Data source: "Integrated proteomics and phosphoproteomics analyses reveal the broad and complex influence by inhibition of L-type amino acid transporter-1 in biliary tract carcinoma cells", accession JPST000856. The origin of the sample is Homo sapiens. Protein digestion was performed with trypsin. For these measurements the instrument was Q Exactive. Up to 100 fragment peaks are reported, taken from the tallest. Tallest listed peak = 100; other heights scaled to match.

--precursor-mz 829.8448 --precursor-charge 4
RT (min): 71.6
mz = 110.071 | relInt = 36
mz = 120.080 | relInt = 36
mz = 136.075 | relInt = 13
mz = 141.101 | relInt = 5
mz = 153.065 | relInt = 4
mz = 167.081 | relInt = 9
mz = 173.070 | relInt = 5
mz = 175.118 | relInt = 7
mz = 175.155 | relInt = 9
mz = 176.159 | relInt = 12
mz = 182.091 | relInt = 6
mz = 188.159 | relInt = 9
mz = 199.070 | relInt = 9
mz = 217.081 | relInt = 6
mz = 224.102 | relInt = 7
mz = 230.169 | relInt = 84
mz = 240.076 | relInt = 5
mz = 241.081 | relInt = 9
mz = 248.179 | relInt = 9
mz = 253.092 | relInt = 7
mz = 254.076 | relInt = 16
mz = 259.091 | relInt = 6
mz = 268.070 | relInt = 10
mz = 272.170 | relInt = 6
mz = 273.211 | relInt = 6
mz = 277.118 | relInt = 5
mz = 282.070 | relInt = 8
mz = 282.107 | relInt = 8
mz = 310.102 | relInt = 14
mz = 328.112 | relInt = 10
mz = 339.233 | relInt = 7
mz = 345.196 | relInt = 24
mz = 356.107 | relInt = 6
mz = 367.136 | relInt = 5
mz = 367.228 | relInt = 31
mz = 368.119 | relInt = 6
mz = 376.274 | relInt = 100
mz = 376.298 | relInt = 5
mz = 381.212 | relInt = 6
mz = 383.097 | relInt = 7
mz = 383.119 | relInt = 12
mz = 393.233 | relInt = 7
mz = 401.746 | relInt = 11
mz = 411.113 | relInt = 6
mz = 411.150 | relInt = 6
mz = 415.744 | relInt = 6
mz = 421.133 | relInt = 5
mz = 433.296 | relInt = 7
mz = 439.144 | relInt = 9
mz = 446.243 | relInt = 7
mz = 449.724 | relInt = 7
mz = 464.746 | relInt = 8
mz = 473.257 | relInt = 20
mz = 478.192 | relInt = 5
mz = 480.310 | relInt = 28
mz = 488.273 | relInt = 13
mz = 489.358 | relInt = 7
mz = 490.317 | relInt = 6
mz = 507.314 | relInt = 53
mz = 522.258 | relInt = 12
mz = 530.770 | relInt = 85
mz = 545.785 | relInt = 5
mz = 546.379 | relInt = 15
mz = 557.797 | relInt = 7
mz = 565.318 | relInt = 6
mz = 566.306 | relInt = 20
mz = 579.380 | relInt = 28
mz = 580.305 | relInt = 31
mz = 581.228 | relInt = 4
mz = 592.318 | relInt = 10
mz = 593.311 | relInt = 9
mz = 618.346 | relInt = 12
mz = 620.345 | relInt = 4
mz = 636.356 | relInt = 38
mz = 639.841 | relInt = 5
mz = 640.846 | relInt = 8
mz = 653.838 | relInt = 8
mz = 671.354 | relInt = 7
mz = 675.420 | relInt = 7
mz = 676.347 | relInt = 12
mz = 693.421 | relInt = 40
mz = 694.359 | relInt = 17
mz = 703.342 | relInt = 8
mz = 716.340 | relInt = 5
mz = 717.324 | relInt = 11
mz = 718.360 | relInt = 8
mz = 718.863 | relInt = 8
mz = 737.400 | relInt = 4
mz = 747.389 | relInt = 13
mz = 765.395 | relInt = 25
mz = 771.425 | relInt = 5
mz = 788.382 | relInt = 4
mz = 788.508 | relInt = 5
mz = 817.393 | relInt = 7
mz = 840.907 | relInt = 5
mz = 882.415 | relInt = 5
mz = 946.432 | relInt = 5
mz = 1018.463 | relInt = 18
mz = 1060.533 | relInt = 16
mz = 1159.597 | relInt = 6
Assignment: (tmt)-HIVNHDDVFEES(ph)EELS(ph)S(ph)DEEMK(tmt)
Confidence in the match: fairly high, 95%
Lower-ranked matches: n/a
Elemental formula: C125[13C]8H207N30[15N]2O58P3S | Precursor mass error: +3.8 ppm | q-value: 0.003 | Organism: Homo sapiens
Fragment matches:
* 110.071 = immonium H
* 120.080 = immonium F
* 230.169 = cleaved tag
* 241.081 = int(EE-H2O)
* 253.092 = int(HD)
* 259.091 = int(EE)
* 277.118 = int(FE)
* 339.233 = a1
* 367.136 = int(NHD)
* 367.228 = b1
* 368.119 = int(HDD)
* 376.274 = y1
* 415.744 = b5^2+
* 464.746 = b6-NH3^2+
* 473.257 = b6^2+
* 480.310 = b2
* 507.314 = y2
* 522.258 = b11^3+
* 530.770 = b7^2+
* 579.380 = b3
* 580.305 = b8^2+
* 618.346 = y3-H2O
* 636.356 = y3
* 653.838 = b9^2+
* 693.421 = b4
* 718.360 = b10^2+
* 718.863 = b10^2+ 13C
* 747.389 = y4-H2O
* 765.395 = y4
* 817.393 = b12-H3PO4^2+
* 946.432 = b14-H3PO4^2+
* 1060.533 = b7
* 1159.597 = b8